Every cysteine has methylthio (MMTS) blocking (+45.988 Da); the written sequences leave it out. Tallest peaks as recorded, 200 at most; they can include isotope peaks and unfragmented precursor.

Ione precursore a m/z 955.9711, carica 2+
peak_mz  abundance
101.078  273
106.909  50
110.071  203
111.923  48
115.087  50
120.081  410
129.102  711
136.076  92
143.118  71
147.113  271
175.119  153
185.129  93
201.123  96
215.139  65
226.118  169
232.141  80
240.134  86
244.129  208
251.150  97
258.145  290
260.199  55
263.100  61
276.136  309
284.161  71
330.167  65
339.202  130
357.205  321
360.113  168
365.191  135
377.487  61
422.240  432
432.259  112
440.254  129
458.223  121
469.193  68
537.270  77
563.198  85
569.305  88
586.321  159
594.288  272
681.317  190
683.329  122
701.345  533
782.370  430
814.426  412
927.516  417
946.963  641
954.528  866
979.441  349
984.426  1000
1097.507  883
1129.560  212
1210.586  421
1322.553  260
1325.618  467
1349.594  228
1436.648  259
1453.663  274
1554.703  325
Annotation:
y1 +K: 147.11
y3 +FQ: 422.24
y4 +D: 537.27
y5 +G: 594.29
y6 +S: 681.32
y7 +T: 782.37
y9 +SD: 984.43
y10 +I: 1097.51
y11 +I: 1210.59
y12 +D: 1325.62
y13 +Q: 1453.66
y14 +T: 1554.70
b2 +KD: 244.13
b5 +LTQ: 586.32
b6 +D: 701.35
b7 +I: 814.43
b8 +I: 927.52
b10 +SD: 1129.56
y1-H2O: 129.10
y2-NH3: 258.15
y13-NH3: 1436.65
b2-H2O: 226.12
b3-H2O: 339.20
b4-H2O: 440.25
b6-H2O: 683.33
prec-H2O++: 946.96
internal IS: 201.12
internal LT: 215.14
internal DF: 263.10
internal FQ: 276.14
internal DLT: 330.17
internal DLTQ: 458.22
imm(F): 120.08
Call: KDLTQDIISDTSGDFQK
ID confidence: 0.99
PTMs: none | Monoisotopic mass: 1909.9269 Da | Precursor error: +0.4 ppm | Share of listed intensity explained: 72% | Cleavages seen: 13 of 16 | From protein: Annexin (Q6QAZ9) | Species: Gallus gallus | Residues the ladder does not order: K1-D2, S9-D10, F15-Q16

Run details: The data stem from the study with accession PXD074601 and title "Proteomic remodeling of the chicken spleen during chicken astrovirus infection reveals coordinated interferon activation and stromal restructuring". The biological source of the sample is Gallus gallus. Recorded for this sample: strain: specific-pathogen-free White Leghorn; material: spleen; time: 4 days post-infection. enzyme=trypsin. Instrument for these spectra: Q Exactive.